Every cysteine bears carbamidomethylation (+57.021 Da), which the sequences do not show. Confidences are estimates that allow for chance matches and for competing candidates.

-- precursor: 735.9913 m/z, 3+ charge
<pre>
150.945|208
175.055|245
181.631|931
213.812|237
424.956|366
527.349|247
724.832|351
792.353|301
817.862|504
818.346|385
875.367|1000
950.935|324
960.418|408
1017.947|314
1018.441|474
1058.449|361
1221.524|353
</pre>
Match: ATNGIDGENIYHEGSENETR (probable, 90%)
Molecular formula: C89H136N28O38; Calculated mass: 2204.9570 Da; Precursor error: -2.2 ppm; Share of listed intensity explained: 47%; Backbone bonds with an ion: 7 of 19; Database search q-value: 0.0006; Protein match: Transcription factor IIIB 70 kDa subunit (BRF1, P29056); Location: 357-376; Order taken from the database: A1-N3, G4-I5, G7-E8, N9-I10, H12-E13, G14-R20
Fragment matches: 792.353 -> y7, 1058.449 -> y9, 1221.524 -> y10, 724.832 -> y12^2, 817.862 -> y14^2, 875.367 -> y15^2, 960.418 -> y17^2

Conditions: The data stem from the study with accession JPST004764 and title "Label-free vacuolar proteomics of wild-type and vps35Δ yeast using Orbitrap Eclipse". The sample derives from Saccharomyces cerevisiae. The sample: strain: BY4741; material: isolated vacuoles; genotype: vps35 deletion; time: stationary phase. Digested with trypsin. Fragmentation by HCD; spectra measured on Orbitrap Eclipse.